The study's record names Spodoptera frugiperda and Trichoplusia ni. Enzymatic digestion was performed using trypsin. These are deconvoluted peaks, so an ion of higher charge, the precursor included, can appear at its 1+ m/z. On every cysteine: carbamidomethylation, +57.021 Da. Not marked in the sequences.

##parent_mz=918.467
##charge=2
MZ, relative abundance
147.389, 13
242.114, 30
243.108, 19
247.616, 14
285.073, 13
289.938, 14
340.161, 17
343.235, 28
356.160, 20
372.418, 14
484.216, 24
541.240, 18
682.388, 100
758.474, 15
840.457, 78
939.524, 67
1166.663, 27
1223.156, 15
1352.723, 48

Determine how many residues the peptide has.
17 residues.

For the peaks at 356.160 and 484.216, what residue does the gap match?
Subtraction gives 128.056, which matches the residue mass of glutamine (Q) (128.059).

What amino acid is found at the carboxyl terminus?
K = lysine.

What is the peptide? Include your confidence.
(ac)-AQNQGEVQVGTPNQPVK
ID confidence: firm

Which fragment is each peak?
y6 682.39
y8 840.46
y9 939.52
y13 1352.72
b2 242.11
y3 343.24
y11 1166.66
b4 484.22
b3 356.16
int(QN) 243.11
b5 541.24
int(PNQ) 340.16

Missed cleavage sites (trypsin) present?
None present.

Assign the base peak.
m/z 682.388 is labelled y6, which refers to the last 6 residues (PNQPVK), charge 1+.

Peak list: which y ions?
y3, y6, y8, y9, y11 and y13.

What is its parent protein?
Arginine-glutamic acid dipeptide repeats protein (LOC113502148, A0A7E5WF69, Trichoplusia ni), residues 2 to 18.